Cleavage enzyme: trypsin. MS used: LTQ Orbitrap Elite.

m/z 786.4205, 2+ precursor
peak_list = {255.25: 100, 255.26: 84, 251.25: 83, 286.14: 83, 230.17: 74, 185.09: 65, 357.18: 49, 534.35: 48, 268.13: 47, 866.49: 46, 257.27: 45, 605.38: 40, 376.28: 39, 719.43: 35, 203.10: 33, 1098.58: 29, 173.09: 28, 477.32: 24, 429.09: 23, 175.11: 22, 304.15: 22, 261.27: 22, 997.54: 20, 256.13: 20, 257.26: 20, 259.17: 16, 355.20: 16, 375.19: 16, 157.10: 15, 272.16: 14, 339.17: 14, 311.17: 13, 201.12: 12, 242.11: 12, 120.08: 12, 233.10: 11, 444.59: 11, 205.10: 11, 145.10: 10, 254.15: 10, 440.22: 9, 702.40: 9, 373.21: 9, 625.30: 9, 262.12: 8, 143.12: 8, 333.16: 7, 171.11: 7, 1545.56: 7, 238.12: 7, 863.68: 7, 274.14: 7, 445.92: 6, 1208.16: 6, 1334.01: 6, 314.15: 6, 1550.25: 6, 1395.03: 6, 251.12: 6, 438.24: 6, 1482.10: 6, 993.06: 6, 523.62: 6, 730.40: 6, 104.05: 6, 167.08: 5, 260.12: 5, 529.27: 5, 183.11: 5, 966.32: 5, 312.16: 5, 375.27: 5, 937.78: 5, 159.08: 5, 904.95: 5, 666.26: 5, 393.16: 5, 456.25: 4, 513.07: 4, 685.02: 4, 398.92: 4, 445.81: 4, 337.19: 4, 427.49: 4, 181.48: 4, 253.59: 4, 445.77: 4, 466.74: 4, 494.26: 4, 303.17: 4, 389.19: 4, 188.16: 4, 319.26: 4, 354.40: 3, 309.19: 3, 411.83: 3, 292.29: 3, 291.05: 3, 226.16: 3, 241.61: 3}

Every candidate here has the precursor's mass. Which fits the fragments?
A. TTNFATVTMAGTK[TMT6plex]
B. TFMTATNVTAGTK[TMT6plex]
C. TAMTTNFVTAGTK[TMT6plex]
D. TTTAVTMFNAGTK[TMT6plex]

D. The matched b and y ions number 5 for A, 4 for B, 5 for C and 11 for D.

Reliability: very strong, 99%
Annotated peaks: 104.05 -> immonium M, 120.08 -> immonium F, 175.11 -> a2, 185.09 -> b2-H2O, 203.10 -> b2, 230.17 -> whole tag, 254.15 -> int TAV-H2O, 256.13 -> int TTA-H2O, 272.16 -> int TAV, 274.14 -> int TTA, 286.14 -> b3-H2O, 304.15 -> b3, 333.16 -> int FNA, 357.18 -> b4-H2O, 373.21 -> int TTAV, 375.19 -> b4, 376.28 -> y1, 393.16 -> int MFN, 456.25 -> b5-H2O, 477.32 -> y2, 534.35 -> y3, 605.38 -> y4, 702.40 -> y5-NH3, 719.43 -> y5, 866.49 -> y6, 997.54 -> y7, 1098.58 -> y8